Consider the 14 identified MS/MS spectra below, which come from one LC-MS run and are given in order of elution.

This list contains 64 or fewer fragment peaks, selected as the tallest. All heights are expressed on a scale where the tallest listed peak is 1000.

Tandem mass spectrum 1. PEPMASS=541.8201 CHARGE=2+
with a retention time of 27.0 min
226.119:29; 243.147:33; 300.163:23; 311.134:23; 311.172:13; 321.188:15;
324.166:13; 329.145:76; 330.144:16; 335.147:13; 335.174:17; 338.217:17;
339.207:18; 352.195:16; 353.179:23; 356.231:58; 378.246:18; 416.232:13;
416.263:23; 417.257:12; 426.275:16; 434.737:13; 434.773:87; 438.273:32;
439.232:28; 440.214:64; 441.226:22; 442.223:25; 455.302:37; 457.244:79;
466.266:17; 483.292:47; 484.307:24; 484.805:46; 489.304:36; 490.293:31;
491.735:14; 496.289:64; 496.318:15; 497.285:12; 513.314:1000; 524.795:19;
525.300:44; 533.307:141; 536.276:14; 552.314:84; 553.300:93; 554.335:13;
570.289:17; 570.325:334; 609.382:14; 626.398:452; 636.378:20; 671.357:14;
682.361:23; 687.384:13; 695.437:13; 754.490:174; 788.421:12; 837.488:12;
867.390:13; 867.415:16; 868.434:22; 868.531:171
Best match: DVNKLPVAAR
Probability: 0.99
Alternatives: n/a
Mass error: +1.2 ppm
Backbone bonds with an ion: 7 of 9
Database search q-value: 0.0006
Order taken from the database: V7-A8, A9-R10
Peak annotations: 416.263 y4+; 513.314 y5+; 626.398 y6+; 754.490 y7+; 868.531 y8+; 434.773 y8++; 484.307 y9++; 329.145 b3+; 457.244 b4+; 570.325 b5+; 837.488 b8+; 300.163 y3-NH3+; 496.289 y5-NH3+; 609.382 y6-NH3+; 311.134 b3-H2O+; 439.232 b4-H2O+; 440.214 b4-NH3+; 552.314 b5-H2O+; 553.300 b5-NH3+; 533.307 p-NH3++; 243.147 int. NK; 356.231 int. NKL

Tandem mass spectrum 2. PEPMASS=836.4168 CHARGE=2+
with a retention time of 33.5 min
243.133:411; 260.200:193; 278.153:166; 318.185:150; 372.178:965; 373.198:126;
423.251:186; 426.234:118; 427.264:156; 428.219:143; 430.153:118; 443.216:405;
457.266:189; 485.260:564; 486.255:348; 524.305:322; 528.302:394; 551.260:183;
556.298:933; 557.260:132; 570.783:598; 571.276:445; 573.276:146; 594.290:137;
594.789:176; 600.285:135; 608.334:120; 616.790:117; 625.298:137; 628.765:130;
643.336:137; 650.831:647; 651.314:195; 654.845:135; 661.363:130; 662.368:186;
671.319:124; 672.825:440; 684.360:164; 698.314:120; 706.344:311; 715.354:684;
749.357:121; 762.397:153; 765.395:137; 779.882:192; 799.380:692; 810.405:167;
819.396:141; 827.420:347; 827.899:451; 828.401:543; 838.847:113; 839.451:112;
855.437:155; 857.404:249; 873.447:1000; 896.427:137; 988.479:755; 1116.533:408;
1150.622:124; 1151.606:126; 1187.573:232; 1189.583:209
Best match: LEELAQDPDHTYLK
Probability: 0.99
Alternatives: n/a
Mass error: +2.3 ppm
Backbone bonds with an ion: 12 of 13
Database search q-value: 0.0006
Order taken from the database: L13-K14
Peak annotations: 260.200 y2+; 524.305 y4+; 661.363 y5+; 873.447 y7+; 988.479 y8+; 1116.533 y9+; 1187.573 y10+; 594.290 y10++; 650.831 y11++; 715.354 y12++; 779.882 y13++; 243.133 b2+; 372.178 b3+; 485.260 b4+; 556.298 b5+; 684.360 b6+; 799.380 b7+; 896.427 b8+; 625.298 b11++; 855.437 y7-H2O+; 428.219 y7-H2O++; 706.344 y12-H2O++; 698.314 b12-NH3++; 457.266 a4+; 528.302 a5+; 827.420 p-H2O++; 827.899 p-NH3++; 443.216 int. EELA; 594.789 y10++ iso1; 828.401 p-NH3++ iso1

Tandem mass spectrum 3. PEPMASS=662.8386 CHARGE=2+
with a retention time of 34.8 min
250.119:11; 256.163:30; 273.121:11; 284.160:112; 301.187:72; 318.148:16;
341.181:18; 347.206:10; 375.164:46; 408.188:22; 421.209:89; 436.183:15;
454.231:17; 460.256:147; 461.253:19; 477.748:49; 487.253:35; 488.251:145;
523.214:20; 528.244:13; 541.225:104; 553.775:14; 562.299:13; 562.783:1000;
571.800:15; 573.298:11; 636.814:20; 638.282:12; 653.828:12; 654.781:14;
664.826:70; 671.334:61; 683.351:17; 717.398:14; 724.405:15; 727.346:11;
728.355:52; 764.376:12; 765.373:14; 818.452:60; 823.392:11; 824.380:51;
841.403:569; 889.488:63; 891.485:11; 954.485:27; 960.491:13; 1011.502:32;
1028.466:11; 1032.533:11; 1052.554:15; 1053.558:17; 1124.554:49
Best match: ASNYATRPVAQF
Probability: 0.90
Alternatives: n/a
Mass error: +4.1 ppm
Backbone bonds with an ion: 6 of 11
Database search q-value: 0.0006
Order taken from the database: A1-N3, P8-V9, A10-F12
Peak annotations: 717.398 y6+; 818.452 y7+; 889.488 y8+; 1052.554 y9+; 273.121 b3+; 436.183 b4+; 764.376 b7+; 960.491 b9+; 408.188 a4+; 653.828 p-H2O++; 1053.558 y9+ iso1

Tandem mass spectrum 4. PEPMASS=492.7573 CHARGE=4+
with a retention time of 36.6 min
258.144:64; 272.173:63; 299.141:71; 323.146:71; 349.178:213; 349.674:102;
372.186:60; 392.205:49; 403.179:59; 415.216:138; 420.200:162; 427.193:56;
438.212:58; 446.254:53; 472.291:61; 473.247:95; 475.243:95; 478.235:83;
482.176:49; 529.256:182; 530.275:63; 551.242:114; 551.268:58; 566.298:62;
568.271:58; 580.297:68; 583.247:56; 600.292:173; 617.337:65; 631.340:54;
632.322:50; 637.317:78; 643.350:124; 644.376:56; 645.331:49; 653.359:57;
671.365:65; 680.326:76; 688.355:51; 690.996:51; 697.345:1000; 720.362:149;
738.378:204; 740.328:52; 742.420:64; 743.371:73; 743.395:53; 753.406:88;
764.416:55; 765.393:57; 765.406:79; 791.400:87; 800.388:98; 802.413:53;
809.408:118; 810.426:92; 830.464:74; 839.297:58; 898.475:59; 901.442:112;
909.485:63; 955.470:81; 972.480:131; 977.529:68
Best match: YAVSHLETAVSLPANHMK
Probability: 0.90
Alternatives: n/a
Mass error: +3.4 ppm
Backbone bonds with an ion: 8 of 17
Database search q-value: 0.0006
Order taken from the database: Y1-E7, V10-S11, H16-K18
Peak annotations: 415.216 y3+; 529.256 y4+; 600.292 y5+; 697.345 y6+; 349.178 y6++; 810.426 y7+; 800.388 b7+; 901.442 b8+; 972.480 b9+; 680.326 y6-NH3+; 765.393 y14-H2O++; 809.408 y15-NH3++; 258.144 int. AVS; 323.146 int. ANH; 420.200 int. PANH; 551.242 int. PANHM

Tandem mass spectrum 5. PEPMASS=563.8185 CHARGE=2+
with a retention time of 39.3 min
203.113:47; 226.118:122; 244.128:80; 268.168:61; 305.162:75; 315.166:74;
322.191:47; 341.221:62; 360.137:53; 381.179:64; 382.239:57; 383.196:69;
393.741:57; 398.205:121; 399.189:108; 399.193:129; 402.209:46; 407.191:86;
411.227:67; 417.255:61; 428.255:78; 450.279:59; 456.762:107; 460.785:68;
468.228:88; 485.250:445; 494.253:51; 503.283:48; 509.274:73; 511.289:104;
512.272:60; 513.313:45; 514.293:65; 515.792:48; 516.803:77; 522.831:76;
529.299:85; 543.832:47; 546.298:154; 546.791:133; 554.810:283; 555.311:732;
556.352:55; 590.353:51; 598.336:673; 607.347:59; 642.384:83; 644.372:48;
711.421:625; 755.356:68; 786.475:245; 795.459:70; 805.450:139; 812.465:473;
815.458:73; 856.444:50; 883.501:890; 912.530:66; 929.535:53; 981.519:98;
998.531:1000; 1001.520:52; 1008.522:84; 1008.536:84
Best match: KDATLLYFR
Probability: 0.99
Alternatives: n/a
Mass error: +3.7 ppm
Backbone bonds with an ion: 7 of 8
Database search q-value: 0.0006
Order taken from the database: F8-R9
Peak annotations: 322.191 y2+; 485.250 y3+; 598.336 y4+; 711.421 y5+; 812.465 y6+; 883.501 y7+; 998.531 y8+; 244.128 b2+; 315.166 b3+; 529.299 b5+; 642.384 b6+; 805.450 b7+; 305.162 y2-NH3+; 468.228 y3-NH3+; 981.519 y8-NH3+; 226.118 b2-H2O+; 398.205 b4-H2O+; 399.189 b4-NH3+; 511.289 b5-H2O+; 512.272 b5-NH3+; 554.810 p-H2O++; 555.311 p-NH3++

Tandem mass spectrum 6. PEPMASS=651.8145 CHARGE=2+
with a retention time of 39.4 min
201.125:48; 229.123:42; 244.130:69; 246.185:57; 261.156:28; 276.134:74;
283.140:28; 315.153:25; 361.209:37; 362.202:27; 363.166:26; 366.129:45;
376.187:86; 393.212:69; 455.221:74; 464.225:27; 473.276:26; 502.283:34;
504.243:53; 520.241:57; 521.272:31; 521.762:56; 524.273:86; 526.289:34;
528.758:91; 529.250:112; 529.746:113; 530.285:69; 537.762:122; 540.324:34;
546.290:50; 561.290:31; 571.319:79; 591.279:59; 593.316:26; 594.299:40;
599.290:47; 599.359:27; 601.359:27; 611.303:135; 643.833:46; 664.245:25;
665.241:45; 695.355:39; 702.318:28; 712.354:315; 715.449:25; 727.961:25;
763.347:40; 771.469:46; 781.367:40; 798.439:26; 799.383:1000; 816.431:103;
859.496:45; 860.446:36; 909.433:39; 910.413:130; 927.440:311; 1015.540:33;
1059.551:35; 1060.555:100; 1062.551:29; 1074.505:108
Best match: DLFQSTSYDVK
Probability: 0.99
Alternatives: n/a
Mass error: +0.4 ppm
Backbone bonds with an ion: 9 of 10
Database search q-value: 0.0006
Order taken from the database: V10-K11
Peak annotations: 246.185 y2+; 361.209 y3+; 524.273 y4+; 611.303 y5+; 712.354 y6+; 799.383 y7+; 927.440 y8+; 464.225 y8++; 1074.505 y9+; 537.762 y9++; 594.299 y10++; 229.123 b2+; 376.187 b3+; 504.243 b4+; 591.279 b5+; 781.367 y7-H2O+; 909.433 y8-H2O+; 910.413 y8-NH3+; 455.221 y8-H2O++; 528.758 y9-H2O++; 529.250 y9-NH3++; 201.125 a2+; 276.134 int. FQ; 363.166 int. FQS; 366.129 int. SYD; 529.746 y9-NH3++ iso1

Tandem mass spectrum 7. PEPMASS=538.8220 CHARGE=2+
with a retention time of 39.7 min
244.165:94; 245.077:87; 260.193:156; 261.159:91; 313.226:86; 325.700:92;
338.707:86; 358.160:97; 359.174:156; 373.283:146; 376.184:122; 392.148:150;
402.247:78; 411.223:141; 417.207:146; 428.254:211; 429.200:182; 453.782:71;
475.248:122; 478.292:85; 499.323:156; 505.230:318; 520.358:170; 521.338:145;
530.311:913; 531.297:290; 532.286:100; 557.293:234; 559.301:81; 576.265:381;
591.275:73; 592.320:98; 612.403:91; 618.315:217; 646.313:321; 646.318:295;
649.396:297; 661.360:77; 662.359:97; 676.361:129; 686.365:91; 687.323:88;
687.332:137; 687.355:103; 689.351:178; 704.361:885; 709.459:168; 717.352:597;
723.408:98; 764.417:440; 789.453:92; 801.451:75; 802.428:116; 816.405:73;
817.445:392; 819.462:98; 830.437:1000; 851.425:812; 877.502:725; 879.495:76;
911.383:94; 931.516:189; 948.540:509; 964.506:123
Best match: KAIDEFLLK
Probability: 0.99
Alternatives: n/a
Mass error: +1.6 ppm
Backbone bonds with an ion: 7 of 8
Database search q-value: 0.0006
Taxon: Phocaeicola dorei
Order taken from the database: L8-K9
Peak annotations: 260.193 y2+; 373.283 y3+; 520.358 y4+; 649.396 y5+; 764.417 y6+; 877.502 y7+; 948.540 y8+; 313.226 b3+; 428.254 b4+; 557.293 b5+; 704.361 b6+; 817.445 b7+; 931.516 y8-NH3+; 411.223 b4-NH3+; 687.332 b6-NH3+; 789.453 a7+; 530.311 p-NH3++; 245.077 int. DE; 261.159 int. FL; 358.160 int. IDE; 392.148 int. DEF; 429.200 int. AIDE; 505.230 int. IDEF

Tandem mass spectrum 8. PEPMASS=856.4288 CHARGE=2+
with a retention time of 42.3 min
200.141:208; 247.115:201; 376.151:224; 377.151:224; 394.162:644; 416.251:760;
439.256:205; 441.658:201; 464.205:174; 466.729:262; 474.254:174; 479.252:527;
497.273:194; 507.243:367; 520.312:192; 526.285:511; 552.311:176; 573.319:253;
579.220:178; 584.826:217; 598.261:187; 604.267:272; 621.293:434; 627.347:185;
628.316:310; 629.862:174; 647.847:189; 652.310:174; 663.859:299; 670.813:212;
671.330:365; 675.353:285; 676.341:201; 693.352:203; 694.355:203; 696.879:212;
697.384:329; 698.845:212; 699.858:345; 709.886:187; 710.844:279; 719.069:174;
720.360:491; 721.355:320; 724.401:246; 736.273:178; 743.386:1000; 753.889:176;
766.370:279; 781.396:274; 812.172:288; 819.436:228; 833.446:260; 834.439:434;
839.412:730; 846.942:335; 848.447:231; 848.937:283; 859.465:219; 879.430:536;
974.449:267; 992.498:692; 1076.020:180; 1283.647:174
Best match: YTEINVIDNYAPTAK
Probability: 0.90
Alternatives: n/a
Mass error: -2.0 ppm
Backbone bonds with an ion: 6 of 14
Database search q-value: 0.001
Order taken from the database: Y1-E3, D8-A11, P12-K15
Peak annotations: 416.251 y4+; 879.430 y8+; 992.498 y9+; 394.162 b3+; 507.243 b4+; 621.293 b5+; 720.360 b6+; 833.446 b7+; 200.141 y2-H2O+; 376.151 b3-H2O+; 604.267 b5-NH3+; 479.252 a4+

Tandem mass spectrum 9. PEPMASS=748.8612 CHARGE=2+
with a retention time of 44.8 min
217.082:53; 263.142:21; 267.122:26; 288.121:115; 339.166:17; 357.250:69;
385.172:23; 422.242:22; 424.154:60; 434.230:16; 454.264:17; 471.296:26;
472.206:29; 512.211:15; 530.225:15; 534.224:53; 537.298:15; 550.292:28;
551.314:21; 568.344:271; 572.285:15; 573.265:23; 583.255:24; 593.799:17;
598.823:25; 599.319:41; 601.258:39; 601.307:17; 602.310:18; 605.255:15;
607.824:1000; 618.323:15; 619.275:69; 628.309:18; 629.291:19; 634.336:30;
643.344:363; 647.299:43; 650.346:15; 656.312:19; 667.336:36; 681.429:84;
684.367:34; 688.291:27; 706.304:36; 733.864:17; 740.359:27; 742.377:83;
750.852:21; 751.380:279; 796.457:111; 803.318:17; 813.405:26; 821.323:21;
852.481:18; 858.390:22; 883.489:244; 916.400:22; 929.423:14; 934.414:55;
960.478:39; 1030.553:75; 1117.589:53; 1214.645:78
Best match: YMELFEHITGEK
Probability: 0.90
Alternatives: n/a
Mass error: +4.1 ppm
Backbone bonds with an ion: 6 of 11
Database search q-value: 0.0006
Taxon: Phocaeicola dorei
Order taken from the database: M2-E3, H7-I8, T9-K12
Peak annotations: 434.230 y4+; 684.367 y6+; 813.405 y7+; 960.478 y8+; 667.336 y11++; 424.154 b3+; 740.359 p-NH3++

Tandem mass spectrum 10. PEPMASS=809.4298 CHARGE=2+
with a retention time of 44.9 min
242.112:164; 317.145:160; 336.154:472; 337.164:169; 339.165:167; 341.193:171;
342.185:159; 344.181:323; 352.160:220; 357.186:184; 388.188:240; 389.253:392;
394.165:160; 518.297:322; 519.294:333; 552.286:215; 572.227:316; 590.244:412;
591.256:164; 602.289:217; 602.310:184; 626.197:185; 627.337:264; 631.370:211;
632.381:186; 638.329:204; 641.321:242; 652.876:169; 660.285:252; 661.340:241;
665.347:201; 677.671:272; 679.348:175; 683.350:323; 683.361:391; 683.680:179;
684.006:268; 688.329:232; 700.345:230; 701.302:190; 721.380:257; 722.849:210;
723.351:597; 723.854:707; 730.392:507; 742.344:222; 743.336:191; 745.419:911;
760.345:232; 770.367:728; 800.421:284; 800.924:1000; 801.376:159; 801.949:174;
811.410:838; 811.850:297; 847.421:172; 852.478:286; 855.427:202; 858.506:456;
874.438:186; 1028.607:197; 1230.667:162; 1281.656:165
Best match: GTGTASDGLINIELTR
Probability: 0.99
Alternatives: n/a
Mass error: +5.0 ppm
Backbone bonds with an ion: 9 of 15
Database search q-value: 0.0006
Order taken from the database: G1-T2, G3-T4, S6-D7, G8-L9, L14-R16
Peak annotations: 389.253 y3+; 518.297 y4+; 631.370 y5+; 745.419 y6+; 858.506 y7+; 1028.607 y9+; 1230.667 y11+; 730.392 y14++; 317.145 b4+; 388.188 b5+; 590.244 b7+; 760.345 b9+; 721.380 y14-H2O++; 572.227 b7-H2O+; 742.344 b9-H2O+; 855.427 b10-H2O+; 800.421 p-H2O++; 800.924 p-NH3++; 344.181 int. ELT

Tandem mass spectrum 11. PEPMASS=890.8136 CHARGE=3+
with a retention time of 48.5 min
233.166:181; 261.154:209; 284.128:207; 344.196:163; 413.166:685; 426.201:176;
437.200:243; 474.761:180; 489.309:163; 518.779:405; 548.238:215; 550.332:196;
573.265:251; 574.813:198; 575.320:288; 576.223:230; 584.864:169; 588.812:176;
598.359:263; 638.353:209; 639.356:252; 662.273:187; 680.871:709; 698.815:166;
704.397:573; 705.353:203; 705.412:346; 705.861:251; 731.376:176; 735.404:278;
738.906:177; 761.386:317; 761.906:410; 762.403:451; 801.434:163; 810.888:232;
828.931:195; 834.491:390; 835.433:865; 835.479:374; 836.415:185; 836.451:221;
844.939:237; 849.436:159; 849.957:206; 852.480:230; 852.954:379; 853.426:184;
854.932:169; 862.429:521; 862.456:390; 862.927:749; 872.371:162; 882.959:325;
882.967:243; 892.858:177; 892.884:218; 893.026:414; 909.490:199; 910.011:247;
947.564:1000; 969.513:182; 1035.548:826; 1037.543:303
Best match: VAVQSLHVIPGEEYLSLMNTDVKK
Probability: 0.90
Alternatives: n/a
Mass error: +3.4 ppm
Backbone bonds with an ion: 10 of 23
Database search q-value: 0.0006
Order taken from the database: V1-L6, P10-Y14, N19-T20, D21-K24
Peak annotations: 489.309 y4+; 704.397 y6+; 835.433 y7+; 474.761 y8++; 1035.548 y9+; 574.813 y10++; 862.429 y15++; 598.359 b6+; 735.404 b7+; 834.491 b8+; 947.564 b9+; 761.906 b14++; 853.426 y15-H2O++; 852.954 b16-H2O++; 909.490 b17-H2O++; 413.166 int. PGEE; 762.403 b14++ iso1; 862.927 y15++ iso1

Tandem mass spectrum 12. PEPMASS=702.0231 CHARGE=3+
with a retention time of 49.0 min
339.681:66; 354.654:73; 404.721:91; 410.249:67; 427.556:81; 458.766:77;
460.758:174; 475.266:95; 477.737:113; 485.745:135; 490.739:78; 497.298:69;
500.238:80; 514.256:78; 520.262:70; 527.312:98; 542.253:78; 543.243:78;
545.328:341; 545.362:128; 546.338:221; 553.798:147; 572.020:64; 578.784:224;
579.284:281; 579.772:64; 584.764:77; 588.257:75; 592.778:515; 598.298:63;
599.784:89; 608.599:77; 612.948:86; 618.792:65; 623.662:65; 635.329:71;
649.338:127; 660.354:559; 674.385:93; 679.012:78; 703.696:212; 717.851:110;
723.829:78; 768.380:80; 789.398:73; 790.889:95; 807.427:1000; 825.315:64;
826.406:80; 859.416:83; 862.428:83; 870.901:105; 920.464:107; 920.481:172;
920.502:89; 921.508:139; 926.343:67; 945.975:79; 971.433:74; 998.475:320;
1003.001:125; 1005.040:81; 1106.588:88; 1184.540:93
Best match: VNFVHNGTEWLFDPTVTK
Probability: 0.90
Alternatives: n/a
Mass error: +2.3 ppm
Backbone bonds with an ion: 8 of 17
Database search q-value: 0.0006
Order taken from the database: F3-G7, T8-E9, P14-K18
Peak annotations: 545.328 y5+; 660.354 y6+; 807.427 y7+; 920.502 y8+; 460.758 y8++; 1106.588 y9+; 553.798 y9++; 945.975 y16++; 1003.001 y17++; 768.380 b7+; 998.475 b9+; 1184.540 b10+; 592.778 b10++; 527.312 y5-H2O+; 490.739 b9-H2O++; 870.901 b15-NH3++

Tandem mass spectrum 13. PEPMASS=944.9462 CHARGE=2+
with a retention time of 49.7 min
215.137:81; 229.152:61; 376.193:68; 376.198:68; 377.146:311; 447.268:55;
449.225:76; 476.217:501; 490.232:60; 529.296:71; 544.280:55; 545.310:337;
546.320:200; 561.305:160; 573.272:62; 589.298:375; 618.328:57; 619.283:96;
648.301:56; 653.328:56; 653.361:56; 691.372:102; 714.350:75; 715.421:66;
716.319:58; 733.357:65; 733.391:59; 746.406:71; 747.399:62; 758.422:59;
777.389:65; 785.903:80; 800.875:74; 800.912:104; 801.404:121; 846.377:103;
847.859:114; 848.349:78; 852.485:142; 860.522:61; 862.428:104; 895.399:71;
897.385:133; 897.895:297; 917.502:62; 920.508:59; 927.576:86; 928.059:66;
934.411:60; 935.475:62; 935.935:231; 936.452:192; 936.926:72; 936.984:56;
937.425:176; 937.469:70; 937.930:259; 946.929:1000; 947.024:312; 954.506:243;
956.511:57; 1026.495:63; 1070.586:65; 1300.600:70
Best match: FNDVLGSMYDTTPMLGK
Probability: 0.90
Alternatives: n/a
Mass error: +1.7 ppm
Backbone bonds with an ion: 7 of 16
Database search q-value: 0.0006
Taxon: Phocaeicola dorei
Order taken from the database: F1-D3, G6-S7, M8-Y9, P13-K17
Peak annotations: 545.310 y5+; 747.399 y7+; 862.428 y8+; 1300.600 y12+; 377.146 b3+; 476.217 b4+; 589.298 b5+; 733.357 b7+; 716.319 b7-NH3+; 846.377 b8-H2O+; 561.305 a5+; 935.935 p-H2O++

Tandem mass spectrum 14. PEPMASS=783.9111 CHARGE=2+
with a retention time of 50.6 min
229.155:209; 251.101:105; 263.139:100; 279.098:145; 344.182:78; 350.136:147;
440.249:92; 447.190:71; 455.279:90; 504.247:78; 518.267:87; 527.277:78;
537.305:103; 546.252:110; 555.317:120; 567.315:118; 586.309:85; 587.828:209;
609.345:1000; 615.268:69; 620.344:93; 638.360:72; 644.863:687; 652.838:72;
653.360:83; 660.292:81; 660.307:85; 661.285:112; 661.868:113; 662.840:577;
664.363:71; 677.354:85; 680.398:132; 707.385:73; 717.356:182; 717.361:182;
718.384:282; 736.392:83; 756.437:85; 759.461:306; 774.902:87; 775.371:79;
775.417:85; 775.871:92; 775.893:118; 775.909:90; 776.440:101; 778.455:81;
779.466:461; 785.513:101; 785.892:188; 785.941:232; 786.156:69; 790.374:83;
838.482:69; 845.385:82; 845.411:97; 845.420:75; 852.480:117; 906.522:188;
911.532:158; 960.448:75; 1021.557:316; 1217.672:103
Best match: YDAPVDFGSEILLK
Probability: 0.90
Alternatives: n/a
Mass error: +6.3 ppm
Backbone bonds with an ion: 6 of 13
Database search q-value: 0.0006
Order taken from the database: Y1-D2, G8-K14
Peak annotations: 759.461 y7+; 906.522 y8+; 1021.557 y9+; 1217.672 y11+; 609.345 y11++; 644.863 y12++; 279.098 b2+; 350.136 b3+; 447.190 b4+; 546.252 b5+; 661.285 b6+; 251.101 a2+; 774.902 p-H2O++

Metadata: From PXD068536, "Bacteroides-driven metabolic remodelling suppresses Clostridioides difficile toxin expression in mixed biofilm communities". Biological source: Phocaeicola dorei CL02T00C15. The study asks how Bacteroides species change Clostridioides difficile toxin expression in mixed biofilms. Proteomics compares Phocaeicola (Bacteroides) dorei biofilms grown alone with biofilms co-cultured with C. difficile, three biological replicates each. Sample conditions: strain: CL02T00C15; medium: SAB+ broth. Proteins were digested with trypsin. The mass spectrometer was timsTOF Pro.